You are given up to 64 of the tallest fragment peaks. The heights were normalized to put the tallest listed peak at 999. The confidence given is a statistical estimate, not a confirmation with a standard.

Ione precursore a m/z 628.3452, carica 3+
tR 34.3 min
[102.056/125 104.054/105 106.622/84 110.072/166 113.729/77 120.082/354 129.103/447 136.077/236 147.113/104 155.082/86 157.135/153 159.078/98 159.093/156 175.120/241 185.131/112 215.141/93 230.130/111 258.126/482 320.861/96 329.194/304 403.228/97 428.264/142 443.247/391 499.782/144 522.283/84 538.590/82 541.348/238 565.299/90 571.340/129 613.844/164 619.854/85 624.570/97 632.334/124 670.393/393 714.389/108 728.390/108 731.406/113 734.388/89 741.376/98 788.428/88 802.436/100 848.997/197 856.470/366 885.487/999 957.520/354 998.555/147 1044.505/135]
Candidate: SALRLGAEEVTVYYRR - 90%
Mods: none | Monoisotopic mass: 1882.0061 Da | Mass error: +4.1 ppm | Explained intensity: 15% | Bond coverage: 5 of 15 | Protein match: Dihydroprymidine dehydrogenase domain II, 4Fe-4S cluster (DEACI_4127, A0A8S0WRH5) | Order not fixed by the main ion series: S1-A2, L3-R4, G6-V12, Y13-R15
Peak identities:
ion	m/z
y1+	175.120
b5+	541.348
Imm-Y	136.077
b12++	613.844
b4+	428.264
Imm-E	102.056
y12++	728.390
b2+	159.078
Further peaks fit a co-eluting peptide: LSVTWELVPGR (2+, m/z 628.86): y3+ 329.194, y6+ 670.393, y7+ 856.470, y8+ 957.520

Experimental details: Source organism: Acididesulfobacillus acetoxydans. Experimental condition: strain: DSM 29876; material: cells; medium: anoxic basal medium with glycerol and yeast extract; time: mid-exponential phase; treatment: sulfate as electron acceptor (20 mM sulfate). Protease used: trypsin. Note that the data were acquired on Orbitrap Exploris 480 with HCD fragmentation.